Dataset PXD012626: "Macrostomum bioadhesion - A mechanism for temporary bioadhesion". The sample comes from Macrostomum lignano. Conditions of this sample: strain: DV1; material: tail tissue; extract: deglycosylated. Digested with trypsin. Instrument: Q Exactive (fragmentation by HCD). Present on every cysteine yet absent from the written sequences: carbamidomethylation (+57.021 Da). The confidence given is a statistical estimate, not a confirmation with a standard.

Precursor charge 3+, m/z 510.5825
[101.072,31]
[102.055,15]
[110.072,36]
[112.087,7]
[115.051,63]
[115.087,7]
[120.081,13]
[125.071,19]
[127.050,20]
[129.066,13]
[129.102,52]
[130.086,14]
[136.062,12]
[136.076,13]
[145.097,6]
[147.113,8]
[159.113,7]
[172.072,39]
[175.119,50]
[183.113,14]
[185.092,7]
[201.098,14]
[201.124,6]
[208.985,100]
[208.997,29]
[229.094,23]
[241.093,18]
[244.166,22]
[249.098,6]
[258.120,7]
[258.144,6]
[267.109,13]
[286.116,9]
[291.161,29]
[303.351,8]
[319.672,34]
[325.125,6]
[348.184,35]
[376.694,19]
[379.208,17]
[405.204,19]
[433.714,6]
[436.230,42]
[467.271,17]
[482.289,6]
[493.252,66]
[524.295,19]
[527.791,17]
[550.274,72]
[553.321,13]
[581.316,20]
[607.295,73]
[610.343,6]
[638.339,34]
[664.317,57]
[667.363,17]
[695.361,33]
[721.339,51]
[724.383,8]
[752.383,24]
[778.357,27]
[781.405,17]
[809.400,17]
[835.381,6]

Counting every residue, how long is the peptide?
The peptide is 20 residues long.

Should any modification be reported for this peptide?
No, none.

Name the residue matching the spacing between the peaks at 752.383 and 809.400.
With a residue mass of 57.021, glycine (G) matches the gap of 57.017.

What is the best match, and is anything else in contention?
#1 RPAAAGGGGGGGGGGGGGFR, 0.99

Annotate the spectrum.
y1+ 175.119, y3+ 379.208, y4+ 436.230, y5+ 493.252, y6+ 550.274, y7+ 607.295, y8+ 664.317, y9+ 721.339, y10+ 778.357, y11+ 835.381, b5+ 467.271, b6+ 524.295, b7+ 581.316, b7++ 291.161, b8+ 638.339, b8++ 319.672, b9+ 695.361, b9++ 348.184, b10+ 752.383, b10++ 376.694, b11+ 809.400, b11++ 405.204, b12++ 433.714, a7+ 553.321, a8+ 610.343, a9+ 667.363, a10+ 724.383, a11+ 781.405, int. AG-CO 101.072, int. GG 115.051, int. AG 129.066, int. GGG 172.072, int. GGGG 229.094, imm R-NH3 112.087, imm F 120.081

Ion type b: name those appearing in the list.
b5, b6, b7, b8, b9, b10, b11 and b12.

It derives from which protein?
CCHC-type domain-containing protein (BOX15_Mlig030536g2, A0A267GI02), residues 81 to 100.

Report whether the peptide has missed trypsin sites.
No missed cleavages.